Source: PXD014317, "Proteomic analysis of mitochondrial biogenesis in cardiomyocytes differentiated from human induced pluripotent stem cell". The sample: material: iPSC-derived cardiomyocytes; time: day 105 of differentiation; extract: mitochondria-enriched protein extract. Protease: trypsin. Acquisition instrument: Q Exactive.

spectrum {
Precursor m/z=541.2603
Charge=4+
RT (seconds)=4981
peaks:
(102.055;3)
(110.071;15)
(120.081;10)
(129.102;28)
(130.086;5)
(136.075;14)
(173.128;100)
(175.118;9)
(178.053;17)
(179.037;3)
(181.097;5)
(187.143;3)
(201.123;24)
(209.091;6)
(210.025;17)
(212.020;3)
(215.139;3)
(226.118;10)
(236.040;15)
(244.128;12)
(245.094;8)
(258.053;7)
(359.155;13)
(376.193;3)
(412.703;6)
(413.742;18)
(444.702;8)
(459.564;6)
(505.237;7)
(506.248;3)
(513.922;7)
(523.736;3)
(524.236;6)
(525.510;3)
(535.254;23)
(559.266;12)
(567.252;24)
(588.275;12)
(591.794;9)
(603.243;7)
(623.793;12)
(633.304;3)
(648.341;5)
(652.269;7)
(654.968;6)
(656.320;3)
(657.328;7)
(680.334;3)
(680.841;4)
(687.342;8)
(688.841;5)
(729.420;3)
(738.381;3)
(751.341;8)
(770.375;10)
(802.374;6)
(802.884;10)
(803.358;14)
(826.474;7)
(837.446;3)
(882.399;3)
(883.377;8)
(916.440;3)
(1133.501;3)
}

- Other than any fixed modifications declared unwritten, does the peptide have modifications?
  Yes, this peptide carries oxidation on M7 and oxidation on M15.

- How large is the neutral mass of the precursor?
  Neutral mass = 4 × (m/z − 1.00728) = 2161.012 Da.

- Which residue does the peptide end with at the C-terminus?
  Arginine (R)

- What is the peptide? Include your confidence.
  1) SLDKDPM[Oxidation]LLSGTHVM[Oxidation]EGSGR [firm]

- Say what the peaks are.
  immonium E	102.06
immonium H	110.07
a2	173.13
y1	175.12
b2	201.12
int(DK)	244.13
int(PM[Oxidation])	245.09
int(DKD)	359.16
y4	376.19
y8-CH4SO^2	412.70
y8^2	444.70
y5	505.24
y10^2	523.74
y15^3	535.25
b5	559.27
y11^2	567.25
y6-CH4SO	588.28
y12-CH4SO^2	591.79
y12^2	623.79
y13-CH4SO^2	648.34
y6	652.27
b6	656.32
y13^2	680.33
y13^2 iso1	680.84
y7-CH4SO	687.34
y7	751.34
y15-CH4SO^2	770.38
y15^2	802.37
b7	803.36
b8	916.44
y11	1133.50

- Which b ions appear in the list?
  b2, b5, b6, b7 and b8.

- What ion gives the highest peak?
  m/z 173.128 corresponds to a2, i.e. the first 2 residues (SL), charge 1+, minus CO.